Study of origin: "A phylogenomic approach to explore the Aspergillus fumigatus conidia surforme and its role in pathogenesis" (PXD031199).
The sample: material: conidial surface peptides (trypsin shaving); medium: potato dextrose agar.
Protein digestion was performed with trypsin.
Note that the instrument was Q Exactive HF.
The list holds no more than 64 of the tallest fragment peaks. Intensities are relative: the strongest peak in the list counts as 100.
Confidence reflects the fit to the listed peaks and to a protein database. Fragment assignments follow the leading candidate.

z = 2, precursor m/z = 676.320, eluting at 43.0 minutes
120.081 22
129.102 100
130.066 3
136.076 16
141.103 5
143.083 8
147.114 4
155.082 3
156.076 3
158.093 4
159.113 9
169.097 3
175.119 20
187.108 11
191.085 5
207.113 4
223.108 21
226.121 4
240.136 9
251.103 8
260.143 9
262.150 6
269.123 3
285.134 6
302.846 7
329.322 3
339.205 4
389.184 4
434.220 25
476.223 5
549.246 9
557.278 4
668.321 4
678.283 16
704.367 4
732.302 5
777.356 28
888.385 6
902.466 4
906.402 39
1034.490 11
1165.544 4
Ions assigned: 175.12 -> y1 | 434.22 -> y3 | 549.25 -> y4 | 678.28 -> y5 | 777.36 -> y6 | 389.18 -> y6++ | 906.40 -> y7 | 1034.49 -> y8 | 1165.54 -> y9 | 187.11 -> b2 | 158.09 -> y1-NH3 | 888.39 -> y7-H2O | 169.10 -> b2-H2O | 557.28 -> b5-H2O | 159.11 -> a2 | 260.14 -> int MK
Match: VSMKEVEDQMR
Match confidence: 99%
Modified residues: none | Calculated mass: 1350.6272 Da | Matched intensity: 43% | Backbone bonds with an ion: 8 of 10 | Observed mass: 1350.625 Da | Order not shown by the fragments: V1-S2, Q9-M10